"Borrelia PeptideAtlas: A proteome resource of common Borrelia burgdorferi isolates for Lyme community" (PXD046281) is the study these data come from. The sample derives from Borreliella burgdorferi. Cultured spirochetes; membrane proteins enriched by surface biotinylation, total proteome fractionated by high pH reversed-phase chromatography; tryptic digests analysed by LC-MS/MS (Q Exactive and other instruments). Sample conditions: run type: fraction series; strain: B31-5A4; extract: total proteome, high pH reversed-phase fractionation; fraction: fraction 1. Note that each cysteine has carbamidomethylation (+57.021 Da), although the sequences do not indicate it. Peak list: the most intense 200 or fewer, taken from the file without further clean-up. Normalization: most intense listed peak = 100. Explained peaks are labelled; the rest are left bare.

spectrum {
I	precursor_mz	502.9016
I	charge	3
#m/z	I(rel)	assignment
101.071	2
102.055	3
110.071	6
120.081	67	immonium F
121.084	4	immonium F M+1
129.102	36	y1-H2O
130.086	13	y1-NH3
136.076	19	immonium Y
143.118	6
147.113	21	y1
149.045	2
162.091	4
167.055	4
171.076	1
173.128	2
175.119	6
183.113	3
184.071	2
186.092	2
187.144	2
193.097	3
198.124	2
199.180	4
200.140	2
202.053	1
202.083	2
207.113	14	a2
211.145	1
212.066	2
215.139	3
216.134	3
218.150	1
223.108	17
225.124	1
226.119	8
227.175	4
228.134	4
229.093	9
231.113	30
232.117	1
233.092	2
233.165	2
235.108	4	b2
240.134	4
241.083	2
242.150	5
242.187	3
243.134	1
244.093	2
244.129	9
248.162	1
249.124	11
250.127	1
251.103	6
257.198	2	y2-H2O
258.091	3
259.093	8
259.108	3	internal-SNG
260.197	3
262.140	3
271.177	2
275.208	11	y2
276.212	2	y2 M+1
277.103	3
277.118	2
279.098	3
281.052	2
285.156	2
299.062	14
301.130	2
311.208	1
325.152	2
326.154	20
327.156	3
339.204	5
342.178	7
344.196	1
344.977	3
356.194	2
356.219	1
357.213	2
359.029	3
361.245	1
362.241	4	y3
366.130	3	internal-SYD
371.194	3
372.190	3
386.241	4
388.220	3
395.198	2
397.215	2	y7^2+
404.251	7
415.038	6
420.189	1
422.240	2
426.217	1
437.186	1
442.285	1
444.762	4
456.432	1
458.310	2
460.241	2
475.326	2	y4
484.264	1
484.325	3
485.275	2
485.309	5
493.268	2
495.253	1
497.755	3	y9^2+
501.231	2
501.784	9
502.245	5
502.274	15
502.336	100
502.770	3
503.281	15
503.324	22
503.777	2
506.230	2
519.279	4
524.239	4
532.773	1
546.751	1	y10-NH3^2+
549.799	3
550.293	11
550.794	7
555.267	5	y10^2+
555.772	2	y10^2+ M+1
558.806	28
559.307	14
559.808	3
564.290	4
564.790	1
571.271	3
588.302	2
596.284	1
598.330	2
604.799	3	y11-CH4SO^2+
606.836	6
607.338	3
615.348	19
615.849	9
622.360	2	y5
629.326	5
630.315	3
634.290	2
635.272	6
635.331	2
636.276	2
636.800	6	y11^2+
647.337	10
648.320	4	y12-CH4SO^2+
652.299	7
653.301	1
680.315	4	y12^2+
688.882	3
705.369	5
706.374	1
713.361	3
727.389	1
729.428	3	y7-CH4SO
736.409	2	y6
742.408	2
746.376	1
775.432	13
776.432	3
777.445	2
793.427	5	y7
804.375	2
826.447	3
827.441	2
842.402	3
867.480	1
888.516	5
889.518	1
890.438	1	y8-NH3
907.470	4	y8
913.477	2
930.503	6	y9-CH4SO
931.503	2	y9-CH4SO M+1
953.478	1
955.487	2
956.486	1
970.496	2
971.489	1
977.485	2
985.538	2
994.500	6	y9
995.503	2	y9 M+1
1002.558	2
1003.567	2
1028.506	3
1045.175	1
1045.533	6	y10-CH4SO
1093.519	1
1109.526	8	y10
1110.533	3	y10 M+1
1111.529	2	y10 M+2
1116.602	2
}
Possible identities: {"FSYDSNGNM[Oxidation]ISKK": 0.99}
PTMs: oxidation on M9
Formula: C64H99N17O23S
Monoisotopic mass: 1505.6820 Da
Explained intensity: 27%